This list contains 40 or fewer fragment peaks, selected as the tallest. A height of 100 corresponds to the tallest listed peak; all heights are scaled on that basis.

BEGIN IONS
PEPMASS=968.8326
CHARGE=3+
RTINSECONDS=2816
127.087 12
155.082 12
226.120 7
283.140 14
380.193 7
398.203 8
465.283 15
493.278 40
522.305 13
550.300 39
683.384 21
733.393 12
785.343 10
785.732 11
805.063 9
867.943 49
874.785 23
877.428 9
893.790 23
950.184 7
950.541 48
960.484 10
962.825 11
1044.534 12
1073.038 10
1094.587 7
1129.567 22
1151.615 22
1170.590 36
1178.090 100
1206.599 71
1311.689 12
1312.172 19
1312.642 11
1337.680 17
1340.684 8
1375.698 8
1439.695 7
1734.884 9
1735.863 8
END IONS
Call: GPAGPIGPP[Oxidation]GPAGQPGDKGEGGSPGLP[Oxidation]GIAGPR, very low
Measured neutral mass: 2903.476 Da
Peak identities:
| m/z | ion |
|---|---|
| 127.087 | a2 |
| 155.082 | b2 |
| 226.120 | b3 |
| 283.140 | b4 |
| 380.193 | b5 |
| 398.203 | internal PGDK |
| 465.283 | a6 |
| 493.278 | b6 |
| 522.305 | a7 |
| 550.300 | b7 |
| 683.384 | y7 |
| 733.393 | y16^2+ |
| 867.943 | y19^2+ |
| 877.428 | b20^2+ |
| 893.790 | y30^3+ |
| 950.541 | y10 |
| 960.484 | y21^2+ |
| 962.825 | p-H2O^3+ |
| 1044.534 | y23^2+ |
| 1073.038 | y24^2+ |
| 1094.587 | y12 |
| 1129.567 | y25^2+ |
| 1151.615 | y13 |
| 1170.590 | b14 |
| 1178.090 | y26^2+ |
| 1206.599 | y27^2+ |
| 1337.680 | y15 |
| 1375.698 | y31^2+ |
| 1439.695 | b17 |
| 1734.884 | y19 |

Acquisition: Sample source (organism): Mus musculus. Sample details: material: primary myoblasts; genotype: floxed control (Tnf flox); time: 2 days differentiation; extract: nuclear protein fraction. Cleaved with trypsin. The peptide ions were fragmented by HCD; the mass spectrometer was Orbitrap Exploris 480.